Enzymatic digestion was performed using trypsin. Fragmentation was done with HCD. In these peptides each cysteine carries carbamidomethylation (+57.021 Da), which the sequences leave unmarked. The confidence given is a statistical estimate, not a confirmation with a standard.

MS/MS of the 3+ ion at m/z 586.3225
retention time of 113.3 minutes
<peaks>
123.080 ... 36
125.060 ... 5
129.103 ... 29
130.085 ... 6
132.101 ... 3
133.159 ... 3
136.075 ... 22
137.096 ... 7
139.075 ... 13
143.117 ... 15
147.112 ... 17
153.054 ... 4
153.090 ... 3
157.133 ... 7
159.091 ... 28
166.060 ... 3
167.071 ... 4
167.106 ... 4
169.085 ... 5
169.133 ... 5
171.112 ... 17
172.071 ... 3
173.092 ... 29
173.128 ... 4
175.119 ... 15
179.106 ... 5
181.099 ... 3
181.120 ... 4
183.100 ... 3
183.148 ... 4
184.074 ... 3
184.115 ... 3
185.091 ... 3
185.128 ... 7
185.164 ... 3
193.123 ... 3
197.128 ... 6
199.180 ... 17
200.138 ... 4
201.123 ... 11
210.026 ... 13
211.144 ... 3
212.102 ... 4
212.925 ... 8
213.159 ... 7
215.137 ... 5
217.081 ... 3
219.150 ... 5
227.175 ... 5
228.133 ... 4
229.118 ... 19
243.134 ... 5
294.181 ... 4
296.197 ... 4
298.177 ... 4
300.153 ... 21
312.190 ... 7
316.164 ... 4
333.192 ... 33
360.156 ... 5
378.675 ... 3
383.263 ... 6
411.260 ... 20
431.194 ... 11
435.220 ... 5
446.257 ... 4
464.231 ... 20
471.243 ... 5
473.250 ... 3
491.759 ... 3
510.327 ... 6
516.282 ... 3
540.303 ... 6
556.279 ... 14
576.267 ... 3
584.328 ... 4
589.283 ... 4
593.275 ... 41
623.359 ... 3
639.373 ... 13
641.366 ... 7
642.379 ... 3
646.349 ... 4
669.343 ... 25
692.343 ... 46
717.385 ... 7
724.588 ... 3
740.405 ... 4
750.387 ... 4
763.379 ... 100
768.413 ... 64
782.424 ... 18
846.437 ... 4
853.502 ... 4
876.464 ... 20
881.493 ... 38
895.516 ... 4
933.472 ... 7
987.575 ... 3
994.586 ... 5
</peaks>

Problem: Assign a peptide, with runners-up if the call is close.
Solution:
1. VPTLVEELIAVEMWK	99%

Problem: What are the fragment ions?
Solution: 129.103: y1-H2O, 130.085: y1-NH3, 143.117: internal AV-CO, 147.112: y1, 157.133: internal IA-CO, 159.091: imm W, 169.133: a2, 171.112: internal AV, 185.128: internal IA, 185.164: internal LV-CO, 197.128: b2, 199.180: internal LI-CO, 201.123: internal VE-CO, 213.159: internal LV, 215.137: internal TL, 227.175: internal LI, 229.118: internal VE, 243.134: internal EL, 294.181: internal PTL-H2O, 298.177: b3, 300.153: internal AVE, 312.190: internal PTL, 316.164: y2-NH3, 333.192: y2, 360.156: internal VEM, 383.263: a4, 411.260: b4, 431.194: internal AVEM, 464.231: y3, 471.243: internal LVEE, 510.327: b5, 540.303: internal PTLVE, 593.275: y4, 639.373: b6, 669.343: internal PTLVEE, 692.343: y5, 763.379: y6, 768.413: b7, 853.502: a8, 876.464: y7, 881.493: b8, 994.586: b9